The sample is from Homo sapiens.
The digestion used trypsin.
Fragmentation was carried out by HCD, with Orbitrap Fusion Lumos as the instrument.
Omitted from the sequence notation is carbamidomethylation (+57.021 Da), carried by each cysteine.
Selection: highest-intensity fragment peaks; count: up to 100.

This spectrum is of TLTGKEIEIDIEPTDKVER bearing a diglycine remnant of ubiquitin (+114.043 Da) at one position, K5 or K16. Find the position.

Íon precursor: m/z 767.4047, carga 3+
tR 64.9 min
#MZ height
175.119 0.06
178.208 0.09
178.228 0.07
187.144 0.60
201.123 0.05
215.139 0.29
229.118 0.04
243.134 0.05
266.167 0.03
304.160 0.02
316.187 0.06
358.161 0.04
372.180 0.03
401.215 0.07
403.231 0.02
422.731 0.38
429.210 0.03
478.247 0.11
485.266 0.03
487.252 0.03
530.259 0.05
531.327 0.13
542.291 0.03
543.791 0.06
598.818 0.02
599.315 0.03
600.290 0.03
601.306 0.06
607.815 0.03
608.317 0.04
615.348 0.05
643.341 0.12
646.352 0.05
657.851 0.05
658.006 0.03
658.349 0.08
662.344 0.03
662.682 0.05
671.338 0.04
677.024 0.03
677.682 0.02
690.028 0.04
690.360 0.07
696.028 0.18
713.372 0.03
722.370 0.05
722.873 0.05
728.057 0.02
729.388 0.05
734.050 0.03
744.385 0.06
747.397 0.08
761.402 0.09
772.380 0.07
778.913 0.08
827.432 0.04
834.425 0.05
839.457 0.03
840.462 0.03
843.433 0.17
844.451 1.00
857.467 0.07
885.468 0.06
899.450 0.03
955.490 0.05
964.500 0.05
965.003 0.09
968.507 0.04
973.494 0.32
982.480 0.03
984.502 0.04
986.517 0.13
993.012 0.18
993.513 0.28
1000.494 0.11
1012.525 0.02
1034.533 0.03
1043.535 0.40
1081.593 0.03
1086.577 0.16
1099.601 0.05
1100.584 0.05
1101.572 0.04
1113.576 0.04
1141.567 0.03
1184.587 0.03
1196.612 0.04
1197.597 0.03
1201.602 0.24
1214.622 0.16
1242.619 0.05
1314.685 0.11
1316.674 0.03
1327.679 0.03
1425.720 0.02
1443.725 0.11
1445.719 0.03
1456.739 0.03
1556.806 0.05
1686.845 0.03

The location is K5: TLTGK[+114.0429]EIEIDIEPTDKVER. The assignment to K5 agrees with y7++ at 422.731, y7 at 844.451 and y8 at 973.494, while the assignment to K16 does not.

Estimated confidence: very high
Explained peaks: y1 175.119, a2 187.144, int(ID-CO) 201.123, b2 215.139, int(ID) 229.118, int(EI) 243.134, y4++ 266.167, y2 304.160, b3 316.187, int(EID) 358.161, int(TGK[+114.0429]) 401.215, y3 403.231, y7++ 422.731, int(GK[+114.0429]E) 429.210, y8-H2O++ 478.247, y8++ 487.252, int(TGK[+114.0429]E) 530.259, y4 531.327, int(GK[+114.0429]EI) 542.291, y9++ 543.791, b10-H2O++ 598.818, b10-H2O++ 13C 599.315, y10++ 601.306, b10++ 607.815, b10++ 13C 608.317, b5 615.348, y5 646.352, y11++ 657.851, y16+++ 662.344, y16+++ 13C 662.682, y17+++ 696.028, y12-H2O++ 713.372, y12++ 722.370, y12++ 13C 722.873, y6-H2O 729.388, b6 744.385, y6 747.397, parent-H2O+++ 761.402, y13++ 778.913, y7-NH3 827.432, y14-H2O++ 834.425, b7-H2O 839.457, b7-H2O 13C 840.462, y14++ 843.433, y7 844.451, b7 857.467, y8-H2O 955.490, y15++ 964.500, y15++ 13C 965.003, b8-H2O 968.507, y8 973.494, y16-NH3++ 984.502, b8 986.517, y16++ 993.012, y16++ 13C 993.513, y17-H2O++ 1034.533, y17++ 1043.535, b9-H2O 1081.593, y9 1086.577, b9 1099.601, y10-NH3 1184.587, b10-H2O 1196.612, b10-NH3 1197.597, y10 1201.602, b10 1214.622, y11 1314.685, y12-H2O 1425.720, y12 1443.725, b12 1456.739, y13 1556.806